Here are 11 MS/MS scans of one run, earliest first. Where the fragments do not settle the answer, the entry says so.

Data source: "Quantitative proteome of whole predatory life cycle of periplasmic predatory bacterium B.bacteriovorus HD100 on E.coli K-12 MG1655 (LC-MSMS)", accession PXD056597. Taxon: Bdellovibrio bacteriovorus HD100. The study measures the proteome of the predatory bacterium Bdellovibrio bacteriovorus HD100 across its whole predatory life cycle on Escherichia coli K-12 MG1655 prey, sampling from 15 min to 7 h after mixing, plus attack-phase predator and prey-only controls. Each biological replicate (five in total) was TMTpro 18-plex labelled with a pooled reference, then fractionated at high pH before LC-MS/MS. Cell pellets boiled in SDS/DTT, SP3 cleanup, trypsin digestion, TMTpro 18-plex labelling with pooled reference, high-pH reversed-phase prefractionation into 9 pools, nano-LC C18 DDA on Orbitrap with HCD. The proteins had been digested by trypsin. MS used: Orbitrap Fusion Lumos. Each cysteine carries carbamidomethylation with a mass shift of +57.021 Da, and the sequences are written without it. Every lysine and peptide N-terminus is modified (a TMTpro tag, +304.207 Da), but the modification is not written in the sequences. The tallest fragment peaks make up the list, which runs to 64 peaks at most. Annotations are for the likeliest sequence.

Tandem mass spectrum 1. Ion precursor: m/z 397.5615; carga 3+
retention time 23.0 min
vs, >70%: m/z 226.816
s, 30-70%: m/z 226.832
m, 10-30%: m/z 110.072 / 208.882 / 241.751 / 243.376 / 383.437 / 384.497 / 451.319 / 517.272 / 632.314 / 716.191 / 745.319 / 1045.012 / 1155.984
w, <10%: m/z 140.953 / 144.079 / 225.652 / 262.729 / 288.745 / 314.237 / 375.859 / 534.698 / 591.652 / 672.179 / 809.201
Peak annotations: no ion series assigned
Best match: none found
Observed mass: 1189.663 Da

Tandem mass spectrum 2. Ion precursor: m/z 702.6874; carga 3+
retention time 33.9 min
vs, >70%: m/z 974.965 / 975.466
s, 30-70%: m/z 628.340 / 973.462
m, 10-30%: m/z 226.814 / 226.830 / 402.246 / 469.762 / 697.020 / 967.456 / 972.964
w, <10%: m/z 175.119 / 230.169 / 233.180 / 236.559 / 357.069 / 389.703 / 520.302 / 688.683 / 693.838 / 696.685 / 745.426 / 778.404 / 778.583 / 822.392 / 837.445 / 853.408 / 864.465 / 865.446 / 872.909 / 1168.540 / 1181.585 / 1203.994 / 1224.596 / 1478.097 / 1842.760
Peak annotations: no ion series assigned
Best match: no confident match
Observed mass: 2105.040 Da

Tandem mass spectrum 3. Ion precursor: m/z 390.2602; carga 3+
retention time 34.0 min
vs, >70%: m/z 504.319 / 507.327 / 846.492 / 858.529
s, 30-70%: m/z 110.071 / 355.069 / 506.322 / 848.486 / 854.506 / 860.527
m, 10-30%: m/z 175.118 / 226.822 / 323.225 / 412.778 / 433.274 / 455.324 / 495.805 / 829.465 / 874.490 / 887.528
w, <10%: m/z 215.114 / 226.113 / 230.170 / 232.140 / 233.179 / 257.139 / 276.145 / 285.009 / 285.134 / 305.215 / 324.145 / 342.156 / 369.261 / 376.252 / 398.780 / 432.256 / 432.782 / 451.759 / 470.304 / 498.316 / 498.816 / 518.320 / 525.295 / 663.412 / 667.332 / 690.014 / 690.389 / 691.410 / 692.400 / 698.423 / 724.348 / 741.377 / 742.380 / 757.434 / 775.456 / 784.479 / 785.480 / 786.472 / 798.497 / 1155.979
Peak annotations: no ion series assigned
Best match: unidentified
Observed mass: 1167.759 Da

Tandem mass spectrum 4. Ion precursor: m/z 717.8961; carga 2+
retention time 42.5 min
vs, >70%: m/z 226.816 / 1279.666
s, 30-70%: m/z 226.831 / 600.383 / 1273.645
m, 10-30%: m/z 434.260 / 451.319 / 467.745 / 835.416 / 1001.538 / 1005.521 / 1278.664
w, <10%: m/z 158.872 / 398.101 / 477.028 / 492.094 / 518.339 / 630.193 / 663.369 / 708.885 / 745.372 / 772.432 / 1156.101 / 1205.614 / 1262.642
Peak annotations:
* 434.260 = b1
* 600.383 = y6
* 663.369 = b3
* 708.885 = parent-H2O 2+
* 772.432 = y8
* 835.416 = b5
* 1001.538 = y10
* 1005.521 = b7
Best match: ETQGDVALAAR - likely
Observed mass: 1433.778 Da

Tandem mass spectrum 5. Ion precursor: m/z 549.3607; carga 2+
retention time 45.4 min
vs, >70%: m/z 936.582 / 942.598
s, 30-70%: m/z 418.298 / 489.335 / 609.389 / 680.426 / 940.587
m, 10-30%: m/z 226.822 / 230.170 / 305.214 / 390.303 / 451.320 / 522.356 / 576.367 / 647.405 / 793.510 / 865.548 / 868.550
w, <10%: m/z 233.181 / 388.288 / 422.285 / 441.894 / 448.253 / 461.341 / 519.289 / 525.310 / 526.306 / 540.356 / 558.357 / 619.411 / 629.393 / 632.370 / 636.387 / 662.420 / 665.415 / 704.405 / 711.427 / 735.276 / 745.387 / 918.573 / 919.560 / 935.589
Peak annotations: no ion series assigned
Best match: not identified
Observed mass: 1096.707 Da

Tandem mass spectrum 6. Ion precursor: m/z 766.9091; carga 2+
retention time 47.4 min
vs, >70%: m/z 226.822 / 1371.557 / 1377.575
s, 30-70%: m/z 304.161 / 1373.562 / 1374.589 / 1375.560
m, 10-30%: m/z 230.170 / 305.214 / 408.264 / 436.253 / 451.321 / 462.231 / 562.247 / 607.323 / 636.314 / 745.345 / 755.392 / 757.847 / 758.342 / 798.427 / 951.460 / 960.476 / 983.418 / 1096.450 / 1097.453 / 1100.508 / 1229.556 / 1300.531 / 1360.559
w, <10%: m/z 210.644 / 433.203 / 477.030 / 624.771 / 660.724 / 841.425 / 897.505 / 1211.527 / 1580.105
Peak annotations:
* 305.214 = intact tag
* 451.321 = y1
* 636.314 = b3
* 897.505 = y5
* 951.460 = b6
Best match: SEDVSEMK - likely
Observed mass: 1531.804 Da
Probably mixed in: MNGFSEEEER/2 at m/z 766.35, with y2 304.161, y3 433.203, y4 562.247, b3 607.323, b5 841.425, y9 1096.450

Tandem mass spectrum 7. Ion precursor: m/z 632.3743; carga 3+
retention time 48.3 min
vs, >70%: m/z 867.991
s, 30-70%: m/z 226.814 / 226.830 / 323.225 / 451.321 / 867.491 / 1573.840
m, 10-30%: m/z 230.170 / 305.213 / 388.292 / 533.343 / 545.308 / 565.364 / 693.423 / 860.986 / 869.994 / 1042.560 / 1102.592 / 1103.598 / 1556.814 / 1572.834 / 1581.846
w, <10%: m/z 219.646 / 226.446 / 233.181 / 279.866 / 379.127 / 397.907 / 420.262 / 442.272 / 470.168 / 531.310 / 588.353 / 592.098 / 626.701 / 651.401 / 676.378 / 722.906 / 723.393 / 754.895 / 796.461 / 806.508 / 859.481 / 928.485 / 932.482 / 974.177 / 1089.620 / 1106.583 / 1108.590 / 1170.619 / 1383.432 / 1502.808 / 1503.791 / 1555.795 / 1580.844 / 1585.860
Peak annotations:
* 305.213 = intact tag
* 451.321 = y1
* 565.364 = y2
* 626.701 = parent-NH3 3+
* 693.423 = y3
* 806.508 = y4
* 1089.620 = b8
Best match: DLGSLIADLQNK - likely
Observed mass: 1894.101 Da

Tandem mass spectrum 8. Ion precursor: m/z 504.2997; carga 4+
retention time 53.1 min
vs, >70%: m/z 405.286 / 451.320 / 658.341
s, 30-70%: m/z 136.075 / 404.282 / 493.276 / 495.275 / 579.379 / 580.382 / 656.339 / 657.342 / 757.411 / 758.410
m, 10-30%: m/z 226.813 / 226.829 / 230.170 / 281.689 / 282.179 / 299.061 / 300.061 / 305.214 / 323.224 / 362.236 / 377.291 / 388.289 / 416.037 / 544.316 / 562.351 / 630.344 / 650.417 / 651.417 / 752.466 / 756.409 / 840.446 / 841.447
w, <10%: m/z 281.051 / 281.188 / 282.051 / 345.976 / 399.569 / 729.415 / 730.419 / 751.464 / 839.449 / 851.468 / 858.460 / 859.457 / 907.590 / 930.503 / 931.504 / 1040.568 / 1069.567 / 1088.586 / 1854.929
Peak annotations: no ion series assigned
Best match: unidentified
Observed mass: 2013.170 Da

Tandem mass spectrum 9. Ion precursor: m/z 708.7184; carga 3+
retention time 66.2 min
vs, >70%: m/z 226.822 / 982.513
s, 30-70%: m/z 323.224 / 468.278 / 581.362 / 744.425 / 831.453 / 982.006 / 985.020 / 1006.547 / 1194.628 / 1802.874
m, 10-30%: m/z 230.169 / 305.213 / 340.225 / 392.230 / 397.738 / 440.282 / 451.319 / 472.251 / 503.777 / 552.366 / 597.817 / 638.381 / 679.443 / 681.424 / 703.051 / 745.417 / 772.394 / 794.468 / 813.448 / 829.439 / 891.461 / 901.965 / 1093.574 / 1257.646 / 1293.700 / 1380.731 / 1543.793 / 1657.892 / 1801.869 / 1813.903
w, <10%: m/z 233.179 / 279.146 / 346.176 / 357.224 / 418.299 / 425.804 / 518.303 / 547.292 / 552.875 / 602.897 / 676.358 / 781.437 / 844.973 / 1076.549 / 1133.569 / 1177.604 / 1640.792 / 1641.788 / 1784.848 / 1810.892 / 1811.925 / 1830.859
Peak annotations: no ion series assigned
Best match: unknown
Observed mass: 2123.133 Da

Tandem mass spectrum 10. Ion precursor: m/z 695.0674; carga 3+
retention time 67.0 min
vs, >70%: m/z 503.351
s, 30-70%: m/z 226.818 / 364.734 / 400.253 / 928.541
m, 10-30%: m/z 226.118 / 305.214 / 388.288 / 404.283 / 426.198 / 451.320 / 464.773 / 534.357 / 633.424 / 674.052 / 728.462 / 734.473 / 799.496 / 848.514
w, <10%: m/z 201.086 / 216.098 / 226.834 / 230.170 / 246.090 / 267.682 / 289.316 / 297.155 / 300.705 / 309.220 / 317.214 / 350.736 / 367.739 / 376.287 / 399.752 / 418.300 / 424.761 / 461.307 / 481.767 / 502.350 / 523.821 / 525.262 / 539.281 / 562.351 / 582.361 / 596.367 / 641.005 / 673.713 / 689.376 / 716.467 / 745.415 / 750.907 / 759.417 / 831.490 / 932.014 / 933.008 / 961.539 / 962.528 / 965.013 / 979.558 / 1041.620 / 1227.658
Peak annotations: no ion series assigned
Best match: unknown
Observed mass: 2082.180 Da

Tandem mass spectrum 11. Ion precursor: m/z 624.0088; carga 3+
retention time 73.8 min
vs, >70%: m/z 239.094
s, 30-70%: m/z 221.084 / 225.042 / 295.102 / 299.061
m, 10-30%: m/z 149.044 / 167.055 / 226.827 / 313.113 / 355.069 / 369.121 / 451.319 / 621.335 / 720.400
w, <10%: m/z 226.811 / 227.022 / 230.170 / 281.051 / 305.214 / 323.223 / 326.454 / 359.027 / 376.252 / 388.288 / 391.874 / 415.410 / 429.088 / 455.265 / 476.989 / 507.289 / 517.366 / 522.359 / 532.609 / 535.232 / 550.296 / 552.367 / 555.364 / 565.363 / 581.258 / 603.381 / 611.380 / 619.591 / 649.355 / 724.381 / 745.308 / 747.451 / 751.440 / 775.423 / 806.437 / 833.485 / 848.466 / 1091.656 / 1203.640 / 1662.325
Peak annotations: no ion series assigned
Best match: unassigned
Observed mass: 1869.005 Da